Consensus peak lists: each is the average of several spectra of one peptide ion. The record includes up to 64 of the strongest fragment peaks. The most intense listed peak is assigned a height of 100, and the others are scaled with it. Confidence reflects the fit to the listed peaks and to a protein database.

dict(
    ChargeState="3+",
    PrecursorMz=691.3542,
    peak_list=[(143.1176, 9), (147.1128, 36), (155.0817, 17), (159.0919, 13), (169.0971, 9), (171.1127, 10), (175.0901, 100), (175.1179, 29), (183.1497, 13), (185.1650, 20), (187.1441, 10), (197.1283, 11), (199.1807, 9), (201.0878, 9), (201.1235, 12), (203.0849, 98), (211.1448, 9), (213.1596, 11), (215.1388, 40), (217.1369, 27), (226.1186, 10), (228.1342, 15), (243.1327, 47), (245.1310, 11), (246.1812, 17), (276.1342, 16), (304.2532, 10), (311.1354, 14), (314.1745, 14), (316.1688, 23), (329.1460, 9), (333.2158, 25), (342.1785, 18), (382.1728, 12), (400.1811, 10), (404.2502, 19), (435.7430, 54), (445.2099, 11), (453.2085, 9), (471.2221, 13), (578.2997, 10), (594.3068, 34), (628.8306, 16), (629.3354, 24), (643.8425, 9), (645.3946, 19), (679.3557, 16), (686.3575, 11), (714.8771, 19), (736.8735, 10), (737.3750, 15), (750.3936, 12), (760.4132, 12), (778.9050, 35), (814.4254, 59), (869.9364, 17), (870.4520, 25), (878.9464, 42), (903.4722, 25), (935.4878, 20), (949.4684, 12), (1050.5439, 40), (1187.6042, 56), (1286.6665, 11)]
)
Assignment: AMIEAGAAAVHFE[Methyl]DQLASVK, probability 95%
Mods: methylation on E13
Bond coverage: 17 of 19
Residues the ladder does not order: A1-M2, Q15-L16
Fragment assignments: [(143.1176, "int. AV-CO"), (147.1128, "y1"), (171.1127, "int. AV"), (175.0901, "a2"), (201.0878, "int. EA"), (203.0849, "b2"), (215.1388, "int. IE-CO"), (217.1369, "int. MI-CO"), (243.1327, "int. IE"), (245.1310, "int. MI"), (246.1812, "y2"), (314.1745, "int. IEA"), (316.1688, "b3"), (329.1460, "int. EAGA"), (333.2158, "y3"), (404.2502, "y4"), (445.2099, "b4"), (594.3068, "y10²⁺"), (643.8425, "y11²⁺"), (645.3946, "y6"), (679.3557, "y12²⁺"), (714.8771, "y13²⁺"), (750.3936, "y14²⁺"), (760.4132, "y7"), (778.9050, "y15²⁺"), (814.4254, "y16²⁺"), (869.9364, "y17-H2O²⁺"), (870.4520, "y17-H2O²⁺ M+1"), (878.9464, "y17²⁺"), (903.4722, "y8"), (935.4878, "y18²⁺"), (1050.5439, "y9"), (1187.6042, "y10"), (1286.6665, "y11")]

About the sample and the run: Material from Escherichia coli was analysed. Fragmentation = HCD.